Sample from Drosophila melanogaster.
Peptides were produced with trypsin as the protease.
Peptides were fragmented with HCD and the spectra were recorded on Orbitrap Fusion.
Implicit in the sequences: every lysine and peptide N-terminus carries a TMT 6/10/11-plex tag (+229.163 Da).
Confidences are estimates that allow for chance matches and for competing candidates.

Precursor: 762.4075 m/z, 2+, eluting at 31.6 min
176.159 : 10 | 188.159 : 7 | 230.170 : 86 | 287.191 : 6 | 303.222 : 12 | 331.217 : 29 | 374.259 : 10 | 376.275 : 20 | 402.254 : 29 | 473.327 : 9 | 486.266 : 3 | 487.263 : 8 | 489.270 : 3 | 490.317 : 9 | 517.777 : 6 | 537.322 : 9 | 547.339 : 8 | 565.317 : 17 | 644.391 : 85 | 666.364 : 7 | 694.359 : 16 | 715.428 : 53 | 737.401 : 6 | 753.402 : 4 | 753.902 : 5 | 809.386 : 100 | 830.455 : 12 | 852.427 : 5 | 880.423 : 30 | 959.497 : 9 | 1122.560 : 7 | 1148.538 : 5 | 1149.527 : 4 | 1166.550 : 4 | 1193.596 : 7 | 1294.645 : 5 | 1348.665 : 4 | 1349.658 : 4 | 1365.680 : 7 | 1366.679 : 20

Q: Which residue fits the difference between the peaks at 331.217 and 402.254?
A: The gap comes to 71.037. The residue that fits is alanine (A), residue mass 71.037.

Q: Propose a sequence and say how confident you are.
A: {"TAYEDAPGNK": "99%"}

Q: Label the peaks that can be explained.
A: 230.170 -> intact tag | 303.222 -> a1 | 331.217 -> b1 | 374.259 -> a2 | 376.275 -> y1 | 402.254 -> b2 | 490.317 -> y2 | 537.322 -> a3 | 547.339 -> y3 | 565.317 -> b3 | 644.391 -> y4 | 666.364 -> a4 | 694.359 -> b4 | 715.428 -> y5 | 753.402 -> p-H2O^2 | 753.902 -> p-H2O^2 M+1 | 809.386 -> b5 | 830.455 -> y6 | 852.427 -> a6 | 880.423 -> b6 | 959.497 -> y7 | 1122.560 -> y8 | 1148.538 -> b9 | 1193.596 -> y9

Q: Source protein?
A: EG:BACR7A4.9 protein (EG:BACR7A4.9, Q9NF72), residues 468 to 477 (shared; other genes: 2).

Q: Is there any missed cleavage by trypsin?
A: It has none.

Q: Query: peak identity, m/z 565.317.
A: m/z 565.317: b3, the first 3 residues (TAY), charge 1+.